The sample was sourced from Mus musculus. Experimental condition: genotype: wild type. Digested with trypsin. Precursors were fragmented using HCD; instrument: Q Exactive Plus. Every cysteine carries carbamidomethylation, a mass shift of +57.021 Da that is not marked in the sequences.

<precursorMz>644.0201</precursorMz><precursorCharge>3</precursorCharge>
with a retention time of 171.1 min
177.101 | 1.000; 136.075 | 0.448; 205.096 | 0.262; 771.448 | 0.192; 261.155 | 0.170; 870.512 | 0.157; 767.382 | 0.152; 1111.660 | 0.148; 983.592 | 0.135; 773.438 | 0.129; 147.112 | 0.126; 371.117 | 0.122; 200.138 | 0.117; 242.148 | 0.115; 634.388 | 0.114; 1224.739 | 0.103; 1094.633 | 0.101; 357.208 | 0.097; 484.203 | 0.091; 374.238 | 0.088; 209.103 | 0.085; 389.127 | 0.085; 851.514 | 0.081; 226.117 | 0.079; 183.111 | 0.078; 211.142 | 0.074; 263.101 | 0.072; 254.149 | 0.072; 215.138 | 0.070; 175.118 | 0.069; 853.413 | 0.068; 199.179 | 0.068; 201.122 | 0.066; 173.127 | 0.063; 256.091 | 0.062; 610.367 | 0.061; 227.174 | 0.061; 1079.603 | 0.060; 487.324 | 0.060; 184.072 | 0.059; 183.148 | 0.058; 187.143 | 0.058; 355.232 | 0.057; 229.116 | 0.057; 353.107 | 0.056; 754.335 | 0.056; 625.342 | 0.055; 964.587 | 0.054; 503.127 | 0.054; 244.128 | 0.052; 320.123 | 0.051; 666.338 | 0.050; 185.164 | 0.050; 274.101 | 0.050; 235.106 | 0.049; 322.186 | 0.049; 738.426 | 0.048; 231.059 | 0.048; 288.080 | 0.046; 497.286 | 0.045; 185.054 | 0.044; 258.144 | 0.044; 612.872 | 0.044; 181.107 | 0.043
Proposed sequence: GFDDGTLLQIVHFLLNK (prob. 0.99)
Error: +1.3 ppm
Intensity explained: 58%
Bond coverage: 12 of 16
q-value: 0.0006
Protein's organism: Mus musculus
Precursor neutral mass: 1929.038 Da
Order taken from the database: G1-F2, D4-L7
Assignments:
177.101 | 1.000 a2; 136.075 | 0.448 unassigned; 205.096 | 0.262 b2; 771.448 | 0.192 y6; 261.155 | 0.170 y2; 870.512 | 0.157 y7; 767.382 | 0.152 unassigned; 1111.660 | 0.148 y9; 983.592 | 0.135 y8; 773.438 | 0.129 unassigned; 147.112 | 0.126 y1; 371.117 | 0.122 unassigned; 200.138 | 0.117 unassigned; 242.148 | 0.115 internal LQ; 634.388 | 0.114 y5; 1224.739 | 0.103 y10; 1094.633 | 0.101 y9-NH3; 357.208 | 0.097 y3-NH3; 484.203 | 0.091 unassigned; 374.238 | 0.088 y3; 209.103 | 0.085 unassigned; 389.127 | 0.085 internal DDGT; 851.514 | 0.081 unassigned; 226.117 | 0.079 unassigned; 183.111 | 0.078 unassigned; 211.142 | 0.074 unassigned; 263.101 | 0.072 internal FD; 254.149 | 0.072 unassigned; 215.138 | 0.070 internal TL; 175.118 | 0.069 unassigned; 853.413 | 0.068 unassigned; 199.179 | 0.068 internal LL-CO; 201.122 | 0.066 unassigned; 173.127 | 0.063 unassigned; 256.091 | 0.062 internal DGT-H2O; 610.367 | 0.061 unassigned; 227.174 | 0.061 internal LL; 1079.603 | 0.060 unassigned; 487.324 | 0.060 y4; 184.072 | 0.059 unassigned; 183.148 | 0.058 unassigned; 187.143 | 0.058 internal TL-CO; 355.232 | 0.057 internal LLQ; 229.116 | 0.057 unassigned; 353.107 | 0.056 unassigned; 754.335 | 0.056 unassigned; 625.342 | 0.055 unassigned; 964.587 | 0.054 unassigned; 503.127 | 0.054 unassigned; 244.128 | 0.052 y2-NH3; 320.123 | 0.051 b3; 666.338 | 0.050 unassigned; 185.164 | 0.050 unassigned; 274.101 | 0.050 internal DGT; 235.106 | 0.049 internal FD-CO; 322.186 | 0.049 unassigned; 738.426 | 0.048 unassigned; 231.059 | 0.048 internal DD; 288.080 | 0.046 internal DDG; 497.286 | 0.045 internal IVHF; 185.054 | 0.044 unassigned; 258.144 | 0.044 unassigned; 612.872 | 0.044 y10^2; 181.107 | 0.043 unassigned